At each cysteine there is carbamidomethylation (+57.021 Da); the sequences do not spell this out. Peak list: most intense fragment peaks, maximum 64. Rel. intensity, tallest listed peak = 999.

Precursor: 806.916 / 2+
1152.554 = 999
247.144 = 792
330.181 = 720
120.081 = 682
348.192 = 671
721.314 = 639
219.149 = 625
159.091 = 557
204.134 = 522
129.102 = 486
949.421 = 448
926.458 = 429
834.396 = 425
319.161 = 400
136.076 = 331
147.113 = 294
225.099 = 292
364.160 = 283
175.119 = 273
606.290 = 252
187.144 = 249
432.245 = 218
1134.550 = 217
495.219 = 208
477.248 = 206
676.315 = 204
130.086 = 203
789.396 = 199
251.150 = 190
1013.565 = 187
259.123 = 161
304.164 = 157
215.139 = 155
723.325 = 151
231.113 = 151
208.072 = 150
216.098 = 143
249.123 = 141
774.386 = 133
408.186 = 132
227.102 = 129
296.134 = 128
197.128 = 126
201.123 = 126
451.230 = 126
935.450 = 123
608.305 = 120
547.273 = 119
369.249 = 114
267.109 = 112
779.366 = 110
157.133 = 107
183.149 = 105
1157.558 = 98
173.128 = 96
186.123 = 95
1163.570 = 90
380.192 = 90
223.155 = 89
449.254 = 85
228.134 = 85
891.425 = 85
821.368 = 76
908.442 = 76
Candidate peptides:
* VFTLPEHLEDLN[Deamidated]GK [99%]
Mods: deamidation on N12; Chemical formula: C73H113N17O24; Share of listed intensity explained: 68%; Bonds covered: 11 of 13; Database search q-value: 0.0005; Species: Schistosoma mansoni; Precursor neutral mass: 1611.817 Da; Residues whose order the peaks leave open: V1-F2, P5-E6
Identified fragments: 1152.554: y10, 247.144: b2, 330.181: b3-H2O, 120.081: imm. F, 348.192: b3, 721.314: internal-PEHLED, 219.149: a2, 204.134: y2, 129.102: y1-H2O, 926.458: y8, 319.161: y3, 147.113: y1, 364.160: internal-PEH, 606.290: internal-PEHLE, 187.144: internal-TL-CO, 432.245: y4, 1134.550: y10-H2O, 495.219: internal-HLED, 477.248: internal-LPEH, 676.315: y6, 130.086: y1-NH3, 789.396: y7, 251.150: internal-HL, 215.139: internal-TL, 231.113: internal-FT-H2O, 249.123: internal-FT, 227.102: internal-PE, 197.128: internal-TL-H2O, 547.273: y5, 267.109: internal-EH, 186.123: y2-H2O, 1163.570: b10-H2O, 380.192: internal-EHL, 223.155: internal-HL-CO, 908.442: y8-H2O

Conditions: Sample from Schistosoma mansoni. Sample details: material: male head; time: adult, 45 days after mouse infection; sex: male. Cleavage enzyme: trypsin.